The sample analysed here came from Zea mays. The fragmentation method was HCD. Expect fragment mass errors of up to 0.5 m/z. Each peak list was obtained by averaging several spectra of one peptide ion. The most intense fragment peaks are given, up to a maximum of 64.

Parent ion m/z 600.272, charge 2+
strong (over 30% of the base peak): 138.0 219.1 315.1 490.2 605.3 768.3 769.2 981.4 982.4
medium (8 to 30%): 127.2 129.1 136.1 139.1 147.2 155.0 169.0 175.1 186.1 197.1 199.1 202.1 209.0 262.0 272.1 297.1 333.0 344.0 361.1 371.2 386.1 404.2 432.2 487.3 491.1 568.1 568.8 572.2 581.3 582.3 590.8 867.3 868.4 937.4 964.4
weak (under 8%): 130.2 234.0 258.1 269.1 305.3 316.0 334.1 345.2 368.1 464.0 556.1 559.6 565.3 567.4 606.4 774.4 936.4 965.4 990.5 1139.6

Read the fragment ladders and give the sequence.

A neutral mass of 1198.529 Da follows from the precursor at m/z 600.272 with charge 2+.

y ladder from the C-terminus, baseline water + proton = 19.018:
y1 175.1: +156.1 = R
y 361.1: +186.0 = a gap consistent with W, or A + D, or E + G, or S + V
y 490.2: +129.1 = E
y 605.3: +115.1 = D
y 768.3: +163.0 = Y
y 867.3: +99.0 = V
y 981.4: +114.1 = N
Mass difference, last y ion to MH+: 218.1 = a gap consistent with A + F, or A + M(+15.99), or C + D, or M + S

Start at 1.007 (a proton) and follow the b series from the N-terminus:
b2 219.1: +218.1 = a gap consistent with A + F, or A + M(+15.99), or C + D, or M + S
b3 333.0: +113.9 = N
b4 432.2: +99.2 = V

So far the sequence reads [218.1]NVYDE[186.0]R, with masses in place of the unread parts.

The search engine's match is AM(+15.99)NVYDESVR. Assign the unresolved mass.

AM(+15.99) weighs 218.073, for the gap of 218.1.
SV weighs 186.100, for the gap of 186.0.
Calculated mass 1198.529 Da; observed 1198.529 Da.

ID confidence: high, 99%
Ion assignments:
- 175.1: y1 +R
- 361.1: y3 +SV
- 490.2: y4 +E
- 605.3: y5 +D
- 768.3: y6 +Y
- 867.3: y7 +V
- 981.4: y8 +N
- 219.1: b2 +AM(+15.99)
- 333.0: b3 +N
- 432.2: b4 +V
- 964.4: y8-NH3
- 315.1: b3-H2O
- 404.2: a4
- 136.1: Imm-Y
- 491.1: y4+i
- 606.4: y5+i
- 769.2: y6+i
- 868.4: y7+i
- 965.4: y8-NH3+i
- 982.4: y8+i